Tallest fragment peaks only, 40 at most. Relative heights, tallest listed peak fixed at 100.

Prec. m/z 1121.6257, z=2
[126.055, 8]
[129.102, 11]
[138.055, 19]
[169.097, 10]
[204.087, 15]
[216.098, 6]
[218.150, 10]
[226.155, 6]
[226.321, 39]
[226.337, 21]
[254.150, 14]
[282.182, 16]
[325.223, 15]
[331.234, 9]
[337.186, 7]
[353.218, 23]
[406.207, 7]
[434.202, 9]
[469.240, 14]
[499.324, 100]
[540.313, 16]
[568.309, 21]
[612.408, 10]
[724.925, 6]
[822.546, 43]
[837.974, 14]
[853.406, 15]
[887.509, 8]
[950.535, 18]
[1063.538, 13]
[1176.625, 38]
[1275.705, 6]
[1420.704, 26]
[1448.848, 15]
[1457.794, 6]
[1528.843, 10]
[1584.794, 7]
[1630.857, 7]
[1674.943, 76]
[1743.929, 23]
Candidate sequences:
1) SQGPVVPEPTKGQDPIIPALAK | 90%
Modified residues: none
Mass error: -0.0 ppm
Cleavages seen: 9 of 21
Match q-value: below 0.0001
Protein: Microtubule-associated protein 6 (Map6, Q63560)
Residues: 842-863
Neutral mass: 2241.237 Da
Explained peaks: 218.150 y_2; 331.234 y_3; 499.324 y_5; 612.408 y_6; 822.546 y_8; 1448.848 y_14; 724.925 y_14²⁺; 1674.943 y_16; 837.974 y_16²⁺; 887.509 y_17²⁺; 216.098 b_2; 469.240 b_5; 568.309 b_6; 1420.704 b_14; 1630.857 b_16; 1743.929 b_17; 129.102 y_1-H2O; 540.313 a_6; 169.097 int. PA; 254.150 int. GPV; 282.182 int. IPA; 353.218 int. GPVV

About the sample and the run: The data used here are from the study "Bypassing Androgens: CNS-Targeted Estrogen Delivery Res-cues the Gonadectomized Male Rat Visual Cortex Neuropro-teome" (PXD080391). The analysed material came from Rattus norvegicus. Conditions of this sample: strain: Brown Norway; material: visual cortex; treatment: orchiectomy. Proteolysis: trypsin. Which instrument? Orbitrap Exploris 480.